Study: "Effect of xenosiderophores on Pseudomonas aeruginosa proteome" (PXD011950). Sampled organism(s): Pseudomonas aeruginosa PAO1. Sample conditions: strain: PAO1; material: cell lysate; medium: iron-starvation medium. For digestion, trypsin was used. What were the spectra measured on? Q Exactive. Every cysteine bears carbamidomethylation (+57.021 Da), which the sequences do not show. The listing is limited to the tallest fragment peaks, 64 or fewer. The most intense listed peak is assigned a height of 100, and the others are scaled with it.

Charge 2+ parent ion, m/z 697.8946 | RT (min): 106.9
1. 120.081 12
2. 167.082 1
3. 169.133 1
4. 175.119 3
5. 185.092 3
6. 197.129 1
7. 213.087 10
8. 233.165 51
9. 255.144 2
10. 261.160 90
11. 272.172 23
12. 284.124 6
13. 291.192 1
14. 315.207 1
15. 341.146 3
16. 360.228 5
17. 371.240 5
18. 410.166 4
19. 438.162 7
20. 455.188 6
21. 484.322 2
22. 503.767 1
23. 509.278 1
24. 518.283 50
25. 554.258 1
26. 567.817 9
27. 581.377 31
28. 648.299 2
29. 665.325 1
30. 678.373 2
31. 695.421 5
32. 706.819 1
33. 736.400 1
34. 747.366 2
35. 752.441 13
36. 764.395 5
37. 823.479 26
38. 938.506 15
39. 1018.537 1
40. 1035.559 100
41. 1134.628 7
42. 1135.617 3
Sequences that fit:
1. LFVPDAGNPLVPR - confident
PTMs: none | Elemental formula: C65H103N17O17 | Share of listed intensity explained: 93% | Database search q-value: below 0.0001 | From protein: Pyochelin synthetase PchF (pchF, Q9HWG4) | Position in protein: 1749-1761 | Taxon: Pseudomonas aeruginosa | Measured neutral mass: 1393.775 Da | Stretches of unproven order: L1-F2
Ions assigned: y1 at 175.119, y2 at 272.172, y3 at 371.240, y4 at 484.322, y5 at 581.377, y6 at 695.421, y7 at 752.441, y8 at 823.479, y9 at 938.506, y10 at 1035.559, y10^2 at 518.283, y11 at 1134.628, y11^2 at 567.817, b2 at 261.160, b3 at 360.228, y2-NH3 at 255.144, y10-NH3 at 1018.537, y10-H2O^2 at 509.278, a2 at 233.165, int(VP-CO) at 169.133, int(PD-CO) at 185.092, int(VP) at 197.129, int(PD) at 213.087, int(PDA) at 284.124, int(PDAG) at 341.146, int(PDAGN) at 455.188, imm(F) at 120.081